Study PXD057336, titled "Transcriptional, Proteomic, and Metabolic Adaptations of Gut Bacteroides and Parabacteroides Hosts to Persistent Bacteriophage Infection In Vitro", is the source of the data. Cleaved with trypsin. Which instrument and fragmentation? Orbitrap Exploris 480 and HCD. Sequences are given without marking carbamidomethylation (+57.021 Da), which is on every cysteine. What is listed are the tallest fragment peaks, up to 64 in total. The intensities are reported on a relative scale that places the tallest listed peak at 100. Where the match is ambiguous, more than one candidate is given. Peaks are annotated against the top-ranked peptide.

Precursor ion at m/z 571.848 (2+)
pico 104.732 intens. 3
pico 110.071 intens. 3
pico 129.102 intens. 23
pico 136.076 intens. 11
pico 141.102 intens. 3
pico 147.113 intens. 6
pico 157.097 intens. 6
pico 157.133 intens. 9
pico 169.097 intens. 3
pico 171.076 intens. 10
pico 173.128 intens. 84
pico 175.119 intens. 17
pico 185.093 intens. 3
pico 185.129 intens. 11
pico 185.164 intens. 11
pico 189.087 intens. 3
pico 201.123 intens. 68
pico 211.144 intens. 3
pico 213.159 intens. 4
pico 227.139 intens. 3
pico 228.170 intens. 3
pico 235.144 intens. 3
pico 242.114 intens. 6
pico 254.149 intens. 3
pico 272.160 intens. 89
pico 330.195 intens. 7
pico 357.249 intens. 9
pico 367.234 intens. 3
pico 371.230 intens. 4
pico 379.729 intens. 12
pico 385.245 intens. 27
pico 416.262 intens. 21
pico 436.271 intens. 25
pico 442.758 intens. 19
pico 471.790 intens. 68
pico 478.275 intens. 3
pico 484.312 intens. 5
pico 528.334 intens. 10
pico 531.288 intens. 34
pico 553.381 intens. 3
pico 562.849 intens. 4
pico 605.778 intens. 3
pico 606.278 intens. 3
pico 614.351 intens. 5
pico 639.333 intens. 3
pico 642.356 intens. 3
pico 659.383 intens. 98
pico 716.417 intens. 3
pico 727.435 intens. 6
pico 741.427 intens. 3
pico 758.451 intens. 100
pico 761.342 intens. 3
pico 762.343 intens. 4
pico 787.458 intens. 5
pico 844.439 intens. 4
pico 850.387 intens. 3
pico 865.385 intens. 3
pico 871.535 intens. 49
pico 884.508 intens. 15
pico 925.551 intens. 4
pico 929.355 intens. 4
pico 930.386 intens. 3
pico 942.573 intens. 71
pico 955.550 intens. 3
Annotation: 175.12 y1 +R | 416.26 y3 +QL | 531.29 y4 +D | 659.38 y5 +K | 330.20 y5++ | 758.45 y6 +V | 379.73 y6++ | 871.54 y7 +L | 436.27 y7++ | 942.57 y8 +A | 471.79 y8++ | 528.33 y9++ +L | 201.12 b2 +SL | 272.16 b3 +A | 385.25 b4 +L | 484.31 b5 +V | 727.44 b7 +KD | 642.36 y5-NH3 | 741.43 y6-NH3 | 925.55 y8-NH3 | 254.15 b3-H2O | 367.23 b4-H2O | 173.13 a2 | 357.25 a4 | 157.13 LA-CO internal | 185.13 LA internal | 185.16 LV-CO internal | 213.16 LV internal | 228.17 VK internal
Rank 1: SLALVKDQLR
Conf.: 99%
Next best: nothing close
Mods: none
Molecular formula: C50H91N15O15
Calculated monoisotopic mass: 1141.6819 Da
Cleavages seen: 8 of 9
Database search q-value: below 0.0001
Source protein: Peptidylprolyl isomerase (DWX27_04350, A0AAQ0LQM7)
Taxon: Bacteroides intestinalis
Observed mass: 1141.681 Da
Order not fixed by the main ion series: Q8-L9
Probable second peptide in the scan: TSAPAEEIVVK/2 at m/z 572.32, with 147.11 y1 | 189.09 b2 | 716.42 y6 | 787.46 y7 | 884.51 y8 | 955.55 y9